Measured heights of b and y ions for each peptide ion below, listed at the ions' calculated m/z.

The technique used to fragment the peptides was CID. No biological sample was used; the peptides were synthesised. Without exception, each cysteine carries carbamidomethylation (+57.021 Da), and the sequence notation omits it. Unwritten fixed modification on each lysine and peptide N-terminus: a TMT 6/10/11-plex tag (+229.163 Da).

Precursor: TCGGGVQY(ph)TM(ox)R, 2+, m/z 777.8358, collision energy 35
mz=322.154 int=6 <y(2)+>
mz=331.218 int=38 <b(1)+>
mz=397.649 int=1 <y(5)++>
mz=423.202 int=10 <y(3)+>
mz=447.183 int=7 <y(6)++>
mz=475.694 int=5 <y(7)++>
mz=491.249 int=37 <b(2)+>
mz=504.204 int=7 <y(8)++>
mz=532.715 int=9 <y(9)++>
mz=548.270 int=35 <b(3)+>
mz=605.291 int=38 <b(4)+>
mz=662.313 int=32 <b(5)+>
mz=666.232 int=21 <y(4)+>
mz=761.381 int=100 <b(6)+>
mz=794.290 int=8 <y(5)+>
mz=889.440 int=57 <b(7)+>
mz=893.359 int=8 <y(6)+>
mz=950.380 int=16 <y(7)+>
mz=1007.402 int=14 <y(8)+>
mz=1064.423 int=31 <y(9)+>
mz=1132.470 int=41 <b(8)+>
mz=1224.454 int=11 <y(10)+>
mz=1233.517 int=18 <b(9)+>
mz=1380.553 int=25 <b(10)+>

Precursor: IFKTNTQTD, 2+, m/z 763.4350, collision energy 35
mz=343.254 int=19 <b(1)+>
mz=474.818 int=6 <b(4)++>
mz=490.323 int=6 <b(2)+>
mz=531.839 int=21 <b(5)++>
mz=578.242 int=1 <y(5)+>
mz=582.363 int=20 <b(6)++>
mz=592.311 int=1 <y(8)++>
mz=646.392 int=100 <b(7)++>
mz=679.289 int=2 <y(6)+>
mz=696.916 int=73 <b(8)++>
mz=847.581 int=7 <b(3)+>
mz=948.628 int=4 <b(4)+>
mz=1036.547 int=9 <y(7)+>
mz=1062.671 int=7 <b(5)+>
mz=1163.719 int=5 <b(6)+>
mz=1183.616 int=28 <y(8)+>